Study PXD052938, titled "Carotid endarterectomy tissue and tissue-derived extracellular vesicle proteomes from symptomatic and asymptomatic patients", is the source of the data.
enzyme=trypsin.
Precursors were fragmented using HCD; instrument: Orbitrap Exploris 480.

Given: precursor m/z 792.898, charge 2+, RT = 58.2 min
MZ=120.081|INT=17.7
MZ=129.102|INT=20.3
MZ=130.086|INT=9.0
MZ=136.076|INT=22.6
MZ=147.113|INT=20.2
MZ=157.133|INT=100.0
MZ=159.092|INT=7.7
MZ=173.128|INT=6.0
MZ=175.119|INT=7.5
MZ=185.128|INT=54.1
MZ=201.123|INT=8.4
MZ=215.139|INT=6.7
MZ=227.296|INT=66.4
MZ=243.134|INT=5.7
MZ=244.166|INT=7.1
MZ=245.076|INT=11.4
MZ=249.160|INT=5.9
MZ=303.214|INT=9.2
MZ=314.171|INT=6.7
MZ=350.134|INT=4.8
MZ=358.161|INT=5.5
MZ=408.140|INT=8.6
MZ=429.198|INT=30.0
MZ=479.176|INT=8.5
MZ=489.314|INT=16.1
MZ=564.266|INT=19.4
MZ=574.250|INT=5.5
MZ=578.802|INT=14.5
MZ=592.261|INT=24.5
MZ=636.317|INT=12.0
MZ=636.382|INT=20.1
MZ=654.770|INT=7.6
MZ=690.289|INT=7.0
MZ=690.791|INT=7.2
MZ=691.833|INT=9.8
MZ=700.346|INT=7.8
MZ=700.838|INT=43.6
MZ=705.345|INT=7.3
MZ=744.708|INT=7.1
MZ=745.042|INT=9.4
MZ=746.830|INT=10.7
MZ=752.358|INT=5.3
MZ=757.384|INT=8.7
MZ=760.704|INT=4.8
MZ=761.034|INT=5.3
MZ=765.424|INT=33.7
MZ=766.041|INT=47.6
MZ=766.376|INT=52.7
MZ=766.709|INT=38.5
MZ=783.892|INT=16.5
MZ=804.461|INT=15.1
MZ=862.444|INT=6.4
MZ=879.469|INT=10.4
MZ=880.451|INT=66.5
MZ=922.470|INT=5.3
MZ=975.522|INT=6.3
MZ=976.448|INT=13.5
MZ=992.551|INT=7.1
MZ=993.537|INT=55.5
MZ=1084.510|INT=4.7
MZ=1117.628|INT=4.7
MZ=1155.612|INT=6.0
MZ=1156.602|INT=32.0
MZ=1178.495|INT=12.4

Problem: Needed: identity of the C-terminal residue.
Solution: Residue: lysine (K).

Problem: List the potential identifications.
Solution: AIEDYIN(deam)EFSVRK, high

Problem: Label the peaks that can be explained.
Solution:
- 147.11: y1
- 303.21: y2
- 489.31: y4
- 636.38: y5
- 765.42: y6
- 880.45: y7
- 993.54: y8
- 1156.60: y9
- 578.80: y9²⁺
- 636.32: y10²⁺
- 700.84: y11²⁺
- 757.38: y12²⁺
- 185.13: b2
- 314.17: b3
- 429.20: b4
- 592.26: b5
- 705.35: b6
- 129.10: y1-H2O
- 130.09: y1-NH3
- 862.44: y7-H2O
- 975.52: y8-H2O
- 691.83: y11-H2O²⁺
- 574.25: b5-H2O
- 157.13: a2
- 564.27: a5
- 783.89: p-H2O²⁺
- 215.14: internal IE-CO
- 243.13: internal IE
- 245.08: internal ED
- 358.16: internal IED
- 408.14: internal EDY
- 479.18: internal N(deam)EFS
- 120.08: immonium F
- 136.08: immonium Y

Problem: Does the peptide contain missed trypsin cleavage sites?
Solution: Yes: after R12 (1 in all).

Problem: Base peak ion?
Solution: That's a2 at m/z 157.133, in other words the first 2 residues (AI), charge 1+, minus CO.